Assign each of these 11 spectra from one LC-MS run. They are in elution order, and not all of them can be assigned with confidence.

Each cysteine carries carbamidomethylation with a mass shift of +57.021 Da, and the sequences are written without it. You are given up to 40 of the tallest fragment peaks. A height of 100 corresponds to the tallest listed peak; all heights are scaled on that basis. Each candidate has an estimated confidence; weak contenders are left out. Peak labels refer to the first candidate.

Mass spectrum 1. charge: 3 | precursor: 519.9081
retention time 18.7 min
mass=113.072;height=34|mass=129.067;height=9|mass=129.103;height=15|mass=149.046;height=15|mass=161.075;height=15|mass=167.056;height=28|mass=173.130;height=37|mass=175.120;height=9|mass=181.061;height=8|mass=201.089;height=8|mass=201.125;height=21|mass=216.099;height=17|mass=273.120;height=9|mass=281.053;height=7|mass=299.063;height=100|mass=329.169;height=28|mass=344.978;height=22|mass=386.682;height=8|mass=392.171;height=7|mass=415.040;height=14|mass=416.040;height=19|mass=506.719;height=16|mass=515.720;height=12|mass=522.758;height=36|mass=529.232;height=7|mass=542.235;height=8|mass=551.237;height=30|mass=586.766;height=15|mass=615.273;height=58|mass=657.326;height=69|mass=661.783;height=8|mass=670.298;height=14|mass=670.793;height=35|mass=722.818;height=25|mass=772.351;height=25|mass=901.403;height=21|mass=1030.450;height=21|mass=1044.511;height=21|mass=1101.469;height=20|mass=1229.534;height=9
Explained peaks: [(329.169, "y5²⁺"), (772.351, "y6 +D"), (386.682, "y6²⁺"), (1030.450, "y8 +EE"), (515.720, "y8²⁺"), (1101.469, "y9 +A"), (551.237, "y9²⁺"), (586.766, "y10²⁺ +A"), (1229.534, "y11 +G"), (615.273, "y11²⁺"), (722.818, "y13²⁺ +SQ"), (201.125, "b2 +LS"), (657.326, "b7"), (901.403, "b9 +ED"), (129.103, "y1-H2O"), (506.719, "y8-H2O²⁺"), (542.235, "y9-H2O²⁺"), (670.298, "y12-H2O²⁺"), (670.793, "y12-NH3²⁺"), (173.130, "a2"), (129.067, "GA internal"), (201.089, "AE internal"), (216.099, "SQ internal"), (273.120, "SQG internal")]
Leading candidate: LSQGAAEEDHGCRK (firm, 99%)
Monoisotopic mass: 1556.7002 Da

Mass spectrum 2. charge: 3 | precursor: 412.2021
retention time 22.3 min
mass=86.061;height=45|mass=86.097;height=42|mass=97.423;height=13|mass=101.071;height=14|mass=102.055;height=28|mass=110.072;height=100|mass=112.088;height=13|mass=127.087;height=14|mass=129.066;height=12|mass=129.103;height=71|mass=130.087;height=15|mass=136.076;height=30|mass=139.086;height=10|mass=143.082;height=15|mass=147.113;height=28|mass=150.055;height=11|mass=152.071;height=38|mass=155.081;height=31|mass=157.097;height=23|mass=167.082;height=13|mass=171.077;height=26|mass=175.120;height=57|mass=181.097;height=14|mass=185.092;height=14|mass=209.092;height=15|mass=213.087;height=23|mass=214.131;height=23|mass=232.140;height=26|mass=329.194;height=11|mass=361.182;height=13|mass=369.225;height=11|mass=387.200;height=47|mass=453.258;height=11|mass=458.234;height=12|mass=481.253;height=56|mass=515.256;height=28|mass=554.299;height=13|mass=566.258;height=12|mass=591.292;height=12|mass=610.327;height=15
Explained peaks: none made
Leading candidate: no reliable match

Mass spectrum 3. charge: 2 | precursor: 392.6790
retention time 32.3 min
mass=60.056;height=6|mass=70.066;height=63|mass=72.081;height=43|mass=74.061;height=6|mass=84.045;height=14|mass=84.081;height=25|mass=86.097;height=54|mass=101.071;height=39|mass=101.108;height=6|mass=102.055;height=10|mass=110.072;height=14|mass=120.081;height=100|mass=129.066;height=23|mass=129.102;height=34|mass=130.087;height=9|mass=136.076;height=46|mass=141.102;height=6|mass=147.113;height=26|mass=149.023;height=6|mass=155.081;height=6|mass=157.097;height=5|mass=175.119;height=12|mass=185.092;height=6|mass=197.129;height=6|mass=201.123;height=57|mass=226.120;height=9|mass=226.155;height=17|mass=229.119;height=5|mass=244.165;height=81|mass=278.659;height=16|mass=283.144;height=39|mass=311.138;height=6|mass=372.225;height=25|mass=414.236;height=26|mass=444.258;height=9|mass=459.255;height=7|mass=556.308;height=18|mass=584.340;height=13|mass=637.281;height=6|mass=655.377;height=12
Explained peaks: none made
Leading candidate: unknown

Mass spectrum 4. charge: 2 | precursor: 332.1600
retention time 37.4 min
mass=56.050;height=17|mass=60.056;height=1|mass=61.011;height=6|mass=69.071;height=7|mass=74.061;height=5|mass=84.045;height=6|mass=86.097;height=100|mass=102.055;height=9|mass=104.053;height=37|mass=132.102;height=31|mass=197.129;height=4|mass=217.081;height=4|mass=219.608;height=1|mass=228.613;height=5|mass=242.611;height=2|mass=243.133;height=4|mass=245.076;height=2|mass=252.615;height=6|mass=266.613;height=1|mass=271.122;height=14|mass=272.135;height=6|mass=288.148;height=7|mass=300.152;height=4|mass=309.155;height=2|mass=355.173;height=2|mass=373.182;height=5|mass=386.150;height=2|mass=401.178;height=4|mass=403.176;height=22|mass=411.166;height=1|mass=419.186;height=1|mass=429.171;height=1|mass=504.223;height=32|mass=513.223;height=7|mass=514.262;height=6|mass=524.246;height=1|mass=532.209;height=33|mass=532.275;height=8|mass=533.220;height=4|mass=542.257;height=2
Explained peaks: none made
Leading candidate: unidentified

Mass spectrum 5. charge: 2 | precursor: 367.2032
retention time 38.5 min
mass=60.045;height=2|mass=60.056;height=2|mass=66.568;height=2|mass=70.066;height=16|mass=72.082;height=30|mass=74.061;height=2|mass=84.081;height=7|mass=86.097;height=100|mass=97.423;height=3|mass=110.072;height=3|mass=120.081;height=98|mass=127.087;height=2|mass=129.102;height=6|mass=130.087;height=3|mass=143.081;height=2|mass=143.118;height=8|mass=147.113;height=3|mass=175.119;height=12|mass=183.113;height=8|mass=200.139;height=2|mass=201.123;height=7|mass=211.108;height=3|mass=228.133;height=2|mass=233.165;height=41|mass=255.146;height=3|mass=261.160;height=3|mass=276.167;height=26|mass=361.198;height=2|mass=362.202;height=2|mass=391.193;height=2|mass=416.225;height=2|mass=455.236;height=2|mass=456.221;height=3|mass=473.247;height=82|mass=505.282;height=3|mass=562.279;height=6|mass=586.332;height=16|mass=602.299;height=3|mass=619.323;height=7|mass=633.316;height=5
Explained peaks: [(175.119, "y1 +R"), (416.225, "y4 +SGP"), (473.247, "y5 +G"), (586.332, "y6 +L"), (261.160, "b2 +FL"), (255.146, "y2-NH3"), (455.236, "y5-H2O"), (456.221, "y5-NH3"), (233.165, "a2"), (60.045, "immonium S"), (70.066, "immonium P"), (86.097, "immonium L/I"), (120.081, "immonium F")]
Leading candidate: FLGSGPR (fair, 70%); something unlisted (speculative, 30%)

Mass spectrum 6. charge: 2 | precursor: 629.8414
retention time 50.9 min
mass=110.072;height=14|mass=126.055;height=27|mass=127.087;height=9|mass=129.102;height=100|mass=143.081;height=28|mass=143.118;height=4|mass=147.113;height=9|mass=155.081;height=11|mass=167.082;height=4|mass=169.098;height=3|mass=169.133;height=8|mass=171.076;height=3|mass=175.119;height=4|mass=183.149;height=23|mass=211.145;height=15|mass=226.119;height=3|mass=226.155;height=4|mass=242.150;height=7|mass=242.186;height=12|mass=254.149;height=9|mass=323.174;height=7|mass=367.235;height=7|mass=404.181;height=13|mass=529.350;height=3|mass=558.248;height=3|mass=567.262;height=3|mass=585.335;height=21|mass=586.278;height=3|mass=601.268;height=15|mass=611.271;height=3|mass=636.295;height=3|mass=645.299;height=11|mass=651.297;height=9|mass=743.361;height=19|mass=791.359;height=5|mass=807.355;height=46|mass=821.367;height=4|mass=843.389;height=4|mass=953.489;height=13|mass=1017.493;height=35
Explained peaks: none made
Leading candidate: not identified

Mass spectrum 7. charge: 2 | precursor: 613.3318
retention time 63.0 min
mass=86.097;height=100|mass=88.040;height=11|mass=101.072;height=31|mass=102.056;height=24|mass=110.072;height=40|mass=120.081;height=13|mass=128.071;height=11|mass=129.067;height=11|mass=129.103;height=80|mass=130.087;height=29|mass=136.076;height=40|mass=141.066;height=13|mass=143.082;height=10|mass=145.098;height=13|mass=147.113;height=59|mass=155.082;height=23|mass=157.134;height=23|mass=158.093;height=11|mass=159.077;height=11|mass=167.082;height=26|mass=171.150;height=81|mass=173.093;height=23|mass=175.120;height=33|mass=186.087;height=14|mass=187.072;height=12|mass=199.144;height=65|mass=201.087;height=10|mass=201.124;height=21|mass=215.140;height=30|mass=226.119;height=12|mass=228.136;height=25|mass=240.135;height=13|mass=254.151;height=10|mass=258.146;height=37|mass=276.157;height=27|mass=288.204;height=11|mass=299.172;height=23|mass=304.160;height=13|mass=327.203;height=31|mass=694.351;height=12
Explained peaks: none made
Leading candidate: no confident match

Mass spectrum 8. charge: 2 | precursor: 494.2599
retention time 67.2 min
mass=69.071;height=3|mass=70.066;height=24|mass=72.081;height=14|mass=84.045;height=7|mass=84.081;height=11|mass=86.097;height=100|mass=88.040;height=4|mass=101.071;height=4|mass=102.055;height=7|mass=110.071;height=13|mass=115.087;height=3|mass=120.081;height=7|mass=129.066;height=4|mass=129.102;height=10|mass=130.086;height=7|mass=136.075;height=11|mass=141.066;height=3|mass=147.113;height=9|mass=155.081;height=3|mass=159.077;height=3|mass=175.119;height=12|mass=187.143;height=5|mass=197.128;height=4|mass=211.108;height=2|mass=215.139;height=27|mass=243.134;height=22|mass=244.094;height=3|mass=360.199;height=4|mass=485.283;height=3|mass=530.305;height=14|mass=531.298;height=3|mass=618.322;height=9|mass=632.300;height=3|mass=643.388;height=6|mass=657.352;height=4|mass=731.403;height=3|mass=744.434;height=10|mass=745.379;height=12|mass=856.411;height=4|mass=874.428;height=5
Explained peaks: none made
Leading candidate: unassigned

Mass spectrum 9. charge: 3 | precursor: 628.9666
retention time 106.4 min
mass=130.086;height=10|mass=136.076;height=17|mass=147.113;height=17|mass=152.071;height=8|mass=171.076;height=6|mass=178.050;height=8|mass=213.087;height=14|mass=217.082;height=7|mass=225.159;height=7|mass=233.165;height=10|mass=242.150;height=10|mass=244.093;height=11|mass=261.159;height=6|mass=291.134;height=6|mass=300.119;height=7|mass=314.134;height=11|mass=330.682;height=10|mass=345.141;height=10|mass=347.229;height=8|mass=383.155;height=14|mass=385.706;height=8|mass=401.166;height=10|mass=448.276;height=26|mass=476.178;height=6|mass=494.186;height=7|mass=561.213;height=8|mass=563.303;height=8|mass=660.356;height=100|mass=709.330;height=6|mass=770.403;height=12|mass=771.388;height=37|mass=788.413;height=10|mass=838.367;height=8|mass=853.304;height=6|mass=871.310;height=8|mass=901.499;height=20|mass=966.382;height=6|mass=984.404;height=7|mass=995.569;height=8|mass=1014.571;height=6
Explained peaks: none made
Leading candidate: no confident match

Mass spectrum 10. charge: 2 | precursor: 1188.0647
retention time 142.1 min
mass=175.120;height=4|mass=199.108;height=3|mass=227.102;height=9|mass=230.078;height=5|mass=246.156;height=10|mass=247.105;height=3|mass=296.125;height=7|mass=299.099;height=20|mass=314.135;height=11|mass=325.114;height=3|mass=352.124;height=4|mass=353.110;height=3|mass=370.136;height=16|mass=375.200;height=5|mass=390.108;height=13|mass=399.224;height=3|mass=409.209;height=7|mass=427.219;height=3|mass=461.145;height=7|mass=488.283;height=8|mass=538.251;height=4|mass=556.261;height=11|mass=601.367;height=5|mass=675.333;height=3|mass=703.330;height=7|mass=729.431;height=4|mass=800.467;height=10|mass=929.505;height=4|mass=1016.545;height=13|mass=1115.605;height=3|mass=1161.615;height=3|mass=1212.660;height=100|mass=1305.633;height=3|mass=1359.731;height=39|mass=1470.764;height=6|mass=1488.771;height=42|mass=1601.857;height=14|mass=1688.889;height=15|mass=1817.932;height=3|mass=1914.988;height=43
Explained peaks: none made
Leading candidate: none found

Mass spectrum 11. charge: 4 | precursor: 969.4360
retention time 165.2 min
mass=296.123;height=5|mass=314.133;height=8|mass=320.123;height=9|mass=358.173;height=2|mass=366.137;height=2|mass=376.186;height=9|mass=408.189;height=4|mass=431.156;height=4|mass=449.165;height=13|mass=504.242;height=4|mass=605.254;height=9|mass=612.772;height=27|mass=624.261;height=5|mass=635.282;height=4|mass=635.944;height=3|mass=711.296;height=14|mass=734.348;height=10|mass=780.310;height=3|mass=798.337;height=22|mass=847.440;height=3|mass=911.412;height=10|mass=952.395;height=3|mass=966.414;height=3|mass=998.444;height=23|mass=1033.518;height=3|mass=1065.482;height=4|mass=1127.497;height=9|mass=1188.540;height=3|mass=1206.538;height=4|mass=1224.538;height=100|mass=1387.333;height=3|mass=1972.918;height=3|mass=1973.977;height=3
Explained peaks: [(408.189, "y3 +CTK"), (624.261, "y5 +SE"), (711.296, "y6 +S"), (798.337, "y7 +S"), (911.412, "y8 +L"), (998.444, "y9 +S"), (1127.497, "y10 +E"), (1224.538, "y11 +P"), (612.772, "y11²⁺"), (376.186, "b3 +DFL"), (504.242, "b4 +Q"), (635.282, "b5 +M"), (734.348, "b6 +V"), (847.440, "b7 +L"), (1033.518, "b9 +DA"), (1972.918, "b18"), (780.310, "y7-H2O"), (1206.538, "y11-H2O"), (358.173, "b3-H2O"), (296.123, "PES-H2O internal"), (314.133, "PES internal"), (320.123, "GFD internal"), (449.165, "EGFD internal")]
Leading candidate: DFLQMVLDAQHSMNSVGVEGFDMVPESLSSSECTK (good, 90%)
Monoisotopic mass: 3873.7206 Da

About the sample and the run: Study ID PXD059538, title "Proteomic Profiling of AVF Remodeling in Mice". The origin of the sample is Mus musculus. Saline-perfused IVC tissue flash-frozen, lysed in RIPA buffer, homogenized on ice, enzymatically digested; LC-MS/MS on Q Exactive HF. Sample conditions: material: inferior vena cava tissue; time: postoperative day 7. Digestion: trypsin. Instrument used: Q Exactive HF.